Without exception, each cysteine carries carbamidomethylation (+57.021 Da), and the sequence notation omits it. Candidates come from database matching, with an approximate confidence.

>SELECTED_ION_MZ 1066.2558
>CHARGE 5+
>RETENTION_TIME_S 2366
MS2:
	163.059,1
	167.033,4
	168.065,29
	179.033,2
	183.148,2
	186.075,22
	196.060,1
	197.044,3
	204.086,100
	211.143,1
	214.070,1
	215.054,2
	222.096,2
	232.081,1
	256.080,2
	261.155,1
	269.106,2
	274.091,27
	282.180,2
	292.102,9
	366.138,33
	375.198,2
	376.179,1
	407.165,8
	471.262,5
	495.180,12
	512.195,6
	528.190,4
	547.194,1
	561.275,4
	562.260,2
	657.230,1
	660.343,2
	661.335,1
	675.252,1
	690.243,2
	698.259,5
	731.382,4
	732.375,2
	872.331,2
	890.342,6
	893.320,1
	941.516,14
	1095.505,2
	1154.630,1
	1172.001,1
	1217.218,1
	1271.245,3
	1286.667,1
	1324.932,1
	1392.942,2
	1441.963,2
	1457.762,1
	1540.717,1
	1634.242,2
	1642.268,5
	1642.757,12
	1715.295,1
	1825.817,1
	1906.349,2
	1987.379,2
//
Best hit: MHYDQSQPPYYNVTAMNVPIAVWNGGK, glycosylated (about 2247 Da of glycan, composition uncertain) - good, 90%
Measured neutral mass: 5326.243 Da
Matched peaks:
| m/z | ion |
|---|---|
| 204.086 | oxonium HexNAc |
| 366.138 | oxonium HexHexNAc |
| 168.065 | oxonium HexNAc-2H2O |
| 274.091 | oxonium NeuAc-H2O |
| 186.075 | oxonium HexNAc-H2O |
| 941.516 | y9 |
| 1642.757 | Y1^2+i |
| 292.102 | oxonium NeuAc |
| 890.342 | b7 |
| 512.195 | oxonium HexHexNAcFuc |
| 1642.268 | Y1^2 |
| 471.262 | y9^2 |
| 528.190 | oxonium Hex2HexNAc |
| 561.275 | y5 |
| 731.382 | y7 |
| 872.331 | b7-H2O |
| 660.343 | y6 |
| 183.148 | PI-CO internal |
| 269.106 | b2 |
| 375.198 | y4 |
| 282.180 | PIA internal |
| 1715.295 | Y1+Fuc^2 |
| 675.252 | b5 |
| 261.155 | y3 |
| 1154.630 | y11 |
| 657.230 | oxonium HexHexNAcNeuAc |
| 1457.762 | y14 |
| 211.143 | PI internal |
| 1540.717 | Y0^2 |
| 547.194 | b4 |

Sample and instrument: The protease here was trypsin. The peptide ions were fragmented by HCD.